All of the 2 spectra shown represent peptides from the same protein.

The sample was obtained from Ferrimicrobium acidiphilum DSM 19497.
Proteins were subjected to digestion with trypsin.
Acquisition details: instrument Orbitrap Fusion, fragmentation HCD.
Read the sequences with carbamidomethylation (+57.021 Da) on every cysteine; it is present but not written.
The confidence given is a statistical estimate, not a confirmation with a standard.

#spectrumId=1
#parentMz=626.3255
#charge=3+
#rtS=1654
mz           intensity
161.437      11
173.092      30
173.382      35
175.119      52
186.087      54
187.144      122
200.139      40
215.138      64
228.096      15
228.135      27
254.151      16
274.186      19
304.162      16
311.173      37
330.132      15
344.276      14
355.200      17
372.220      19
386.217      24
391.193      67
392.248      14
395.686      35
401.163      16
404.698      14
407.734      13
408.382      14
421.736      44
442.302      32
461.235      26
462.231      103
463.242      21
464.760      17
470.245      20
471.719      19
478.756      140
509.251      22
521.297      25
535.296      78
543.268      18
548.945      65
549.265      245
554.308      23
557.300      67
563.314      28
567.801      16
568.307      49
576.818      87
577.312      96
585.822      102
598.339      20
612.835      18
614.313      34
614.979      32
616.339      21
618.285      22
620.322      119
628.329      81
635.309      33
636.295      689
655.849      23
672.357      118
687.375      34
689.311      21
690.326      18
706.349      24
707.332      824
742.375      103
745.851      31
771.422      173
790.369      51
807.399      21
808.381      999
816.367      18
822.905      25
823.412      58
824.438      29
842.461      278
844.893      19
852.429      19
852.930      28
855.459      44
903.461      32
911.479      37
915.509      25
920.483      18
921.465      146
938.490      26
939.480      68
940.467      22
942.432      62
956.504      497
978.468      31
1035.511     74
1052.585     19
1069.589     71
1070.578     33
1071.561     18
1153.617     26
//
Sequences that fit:
#1 TIKVDDVANLTASSASQ(+0.98)R 99%
Identified fragments: y(1) at 175.119, y(2) at 304.162, y(3) at 391.193, y(4) at 462.231, y(5) at 549.265, y(6) at 636.295, y(7) at 707.332, y(8) at 808.381, y(8)++ at 404.698, y(9) at 921.465, y(9)++ at 461.235, y(10) at 1035.511, b(2) at 215.138, b(4) at 442.302, b(6) at 672.357, b(7) at 771.422, b(7)++ at 386.217, b(8) at 842.461, b(8)++ at 421.736, b(9) at 956.504, b(9)++ at 478.756, b(10) at 1069.589, b(10)++ at 535.296, b(11)++ at 585.822, y(6)-H2O at 618.285, y(8)-H2O at 790.369, y(8)-H2O++ at 395.686, y(9)-H2O at 903.461, y(10)-H2O++ at 509.251, y(16)-H2O++ at 822.905, y(16)-NH3++ at 823.412, b(9)-H2O at 938.490, b(9)-NH3 at 939.480, b(9)-NH3++ at 470.245, b(11)-NH3 at 1153.617, b(11)-H2O++ at 576.818, b(11)-NH3++ at 577.312, b(13)-H2O++ at 655.849, a(2) at 187.144, precursor-H2O+++ at 620.322, int TA at 173.092, int AN at 186.087, int NL-CO at 200.139, int NL at 228.135, int VDD at 330.132

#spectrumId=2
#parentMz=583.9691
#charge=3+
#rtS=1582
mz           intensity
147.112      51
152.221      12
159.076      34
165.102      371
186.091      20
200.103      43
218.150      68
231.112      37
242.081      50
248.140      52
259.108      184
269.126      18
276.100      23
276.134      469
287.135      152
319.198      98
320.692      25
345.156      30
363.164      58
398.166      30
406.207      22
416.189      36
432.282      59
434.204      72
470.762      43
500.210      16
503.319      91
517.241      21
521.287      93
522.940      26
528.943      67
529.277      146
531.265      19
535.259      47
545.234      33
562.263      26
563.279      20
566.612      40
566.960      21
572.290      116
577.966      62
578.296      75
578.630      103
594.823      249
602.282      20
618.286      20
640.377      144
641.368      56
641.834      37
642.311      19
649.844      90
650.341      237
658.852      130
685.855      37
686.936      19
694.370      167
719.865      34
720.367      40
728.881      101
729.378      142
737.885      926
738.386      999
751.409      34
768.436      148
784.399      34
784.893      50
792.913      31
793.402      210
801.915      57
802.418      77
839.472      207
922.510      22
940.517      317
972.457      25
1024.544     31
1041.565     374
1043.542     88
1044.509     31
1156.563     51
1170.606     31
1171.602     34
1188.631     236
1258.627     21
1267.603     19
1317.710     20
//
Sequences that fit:
#1 FQSAQFTTAQHALTAK 99%
Identified fragments: y(1) at 147.112, y(2) at 218.150, y(3) at 319.198, y(4) at 432.282, y(5) at 503.319, y(6) at 640.377, y(6)++ at 320.692, y(7) at 768.436, y(8) at 839.472, y(9) at 940.517, y(9)++ at 470.762, y(10) at 1041.565, y(10)++ at 521.287, y(11) at 1188.631, y(11)++ at 594.823, y(12)++ at 658.852, y(13)++ at 694.370, y(14)++ at 737.885, y(15)++ at 801.915, b(2) at 276.134, b(3) at 363.164, b(4) at 434.204, b(5) at 562.263, y(7)-NH3 at 751.409, y(9)-H2O at 922.510, y(10)-NH3 at 1024.544, y(11)-NH3 at 1171.602, y(12)-H2O++ at 649.844, y(12)-NH3++ at 650.341, y(13)-NH3++ at 685.855, y(14)-H2O++ at 728.881, y(14)-NH3++ at 729.378, y(15)-H2O++ at 792.913, b(2)-NH3 at 259.108, b(3)-H2O at 345.156, b(4)-H2O at 416.189, b(5)-NH3 at 545.234, a(2) at 248.140, a(4) at 406.207, precursor-H2O+++ at 577.966, precursor-NH3+++ at 578.296, int SA at 159.076, int AQ at 200.103, int QSA-H2O at 269.126, int QSA at 287.135, precursor-NH3+++ isotope at 578.630, y(14)++ isotope at 738.386, y(15)++ isotope at 802.418

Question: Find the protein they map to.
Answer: non-specific serine/threonine protein kinase (spk1, A0A0D8FWM5).

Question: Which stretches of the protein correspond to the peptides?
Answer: TIKVDDVANLTASSASQR (376-393), FQSAQFTTAQHALTAK (450-465).

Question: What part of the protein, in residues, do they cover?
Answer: The protein has 637 residues and they cover 34 of them (5%).